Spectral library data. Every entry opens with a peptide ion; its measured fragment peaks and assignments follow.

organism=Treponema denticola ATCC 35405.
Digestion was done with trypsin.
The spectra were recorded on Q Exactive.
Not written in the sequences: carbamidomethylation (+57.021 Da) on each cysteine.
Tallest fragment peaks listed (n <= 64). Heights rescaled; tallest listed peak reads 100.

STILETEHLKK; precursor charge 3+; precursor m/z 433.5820
120.081,28 129.066,5 129.102,100[y1-H2O] 130.086,16[y1-NH3] 136.076,16
143.081,25 147.113,17[y1] 158.092,10 161.092,24[a2] 171.076,9[b2-H2O]
175.119,23 183.150,8 187.144,19 189.087,20[b2] 197.103,5
197.128,9 199.107,12 199.180,17 215.139,23 217.098,6
223.107,11 227.102,15 227.175,7 240.134,6 243.134,8
251.151,10 257.654,8 267.109,5 271.176,4 275.208,7[y2]
284.161,4[b3-H2O] 288.203,31 299.220,8 305.114,5 327.214,6
368.157,13[int TEH] 378.225,4[y6 2+] 384.234,10 388.292,5[y3] 400.268,8
410.251,6 411.249,5 417.248,7 428.261,24 479.189,9
481.240,6[int TEHL] 497.200,8[int ETEH] 499.289,8[y8 2+] 514.299,31 525.351,8[y4]
582.290,6 602.377,5 609.337,5 610.273,12 626.363,18
654.362,9 655.362,9 709.313,5 723.367,7 738.378,5
755.442,14[y6] 866.478,6[y7-H2O] 884.483,12[y7] 997.574,5[y8]
Conf.: 99%

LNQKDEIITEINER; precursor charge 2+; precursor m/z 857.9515
129.102,47 130.086,19 136.076,37 138.055,14 138.066,6
147.113,24 175.119,30[y1] 178.134,15 183.113,7 206.129,7
211.108,7[b2-NH3] 223.155,87 226.082,8 228.134,21[b2] 230.150,7
239.150,20 240.134,19 242.150,7 243.109,15 248.160,24
251.150,100 257.125,6 288.134,8 305.161,8 333.156,14
337.150,19 339.166,7[b3-NH3] 344.172,10 353.183,12 354.180,8
356.194,9[b3] 358.162,8[int DEI] 361.198,50 370.209,9 379.207,12
401.176,6[y3-NH3] 404.193,9 411.223,21 418.204,12[y3] 507.269,24
526.252,12 531.290,22[y4] 592.356,7 599.322,7 620.353,18
648.261,8 660.327,13[y5] 680.362,10[y11 2+] 691.392,14 728.358,8[b6]
735.382,6[y12-H2O 2+] 761.376,46[y6] 874.462,68[y7] 987.572,26 1058.479,15
1098.577,8[y9-H2O] 1116.588,42[y9] 1171.571,11 1231.616,77[y10] 1267.611,8
1268.615,8 1282.595,8 1359.711,30[y11] 1410.660,12
Conf.: 99%

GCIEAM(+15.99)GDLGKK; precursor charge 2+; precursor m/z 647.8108
129.102,55[y1-H2O] 130.086,18[y1-NH3] 133.043,7[Imm-C(cam)] 147.113,30[y1] 175.120,4
184.006,3 186.124,15 190.065,15[a2] 201.033,26 215.139,11
218.059,100[b2] 222.124,3 226.155,4 230.077,6 231.097,3
239.150,22 240.134,23 241.082,5 243.134,17 244.165,15
246.127,12 256.094,5 256.177,15 258.145,13 259.093,21
275.208,8[y2] 276.155,11 299.206,4[int LGK] 320.090,5[int M(+15.99)GD] 326.170,4
330.112,5 331.143,8[b3] 332.230,15[y3] 347.102,3 354.165,7
371.230,3 372.177,6 376.255,5 389.239,12 391.128,4[int AM(+15.99)GD]
391.233,4 392.235,6 403.246,5 404.249,8 438.164,3
445.313,27[y4] 502.159,5 518.309,8 519.312,29 569.258,3
617.362,16[y6] 629.307,8 630.383,19 700.400,12[y7-CH4SO] 749.394,6
764.400,7[y7] 771.436,26[y8-CH4SO] 835.433,16[y8] 882.468,9 900.478,27[y9-CH4SO]
946.476,3 964.479,17[y9] 1013.563,13[y10-CH4SO] 1077.562,5[y10]
Conf.: 99%

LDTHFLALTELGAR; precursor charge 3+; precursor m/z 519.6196
120.081,100[Imm-F] 129.102,32 130.086,12 136.076,13 141.102,5
147.113,18 157.134,5 158.092,22[y1-NH3] 171.113,5[int LG] 173.128,10
175.119,45[y1] 183.113,7 183.149,9 185.092,5 197.128,14[int LT-H2O]
201.123,35[a2] 203.103,12[int TE-CO] 211.143,14 215.139,12[int LT] 217.098,11
226.119,5 229.114,6 231.097,14[int TE] 233.165,5[int FL-CO] 235.107,11
239.114,13[int TH] 244.165,5 245.125,4 246.155,5[y2] 254.150,4
257.138,5[int HF-CO] 261.157,6[int FL] 262.150,13 263.102,8 268.138,6
272.159,4 285.134,8[int HF] 286.151,14[y3-NH3] 294.181,21 303.177,52[y3]
303.212,5 350.195,7 354.139,9[int DTH] 358.213,6 380.209,5
386.181,11[int THF] 399.233,9[y4-NH3] 416.261,61[y4] 439.229,9[a4] 467.225,14[b4]
501.208,8[int DTHF] 502.217,6 504.318,34 527.292,9[y5-H2O] 545.304,34[y5]
586.298,13[a5] 614.293,27[b5] 646.351,38[y6] 685.329,13 699.386,5[a6]
727.378,16[b6] 759.435,6[y7] 770.420,4[a7] 798.414,20[b7]
Conf.: 99%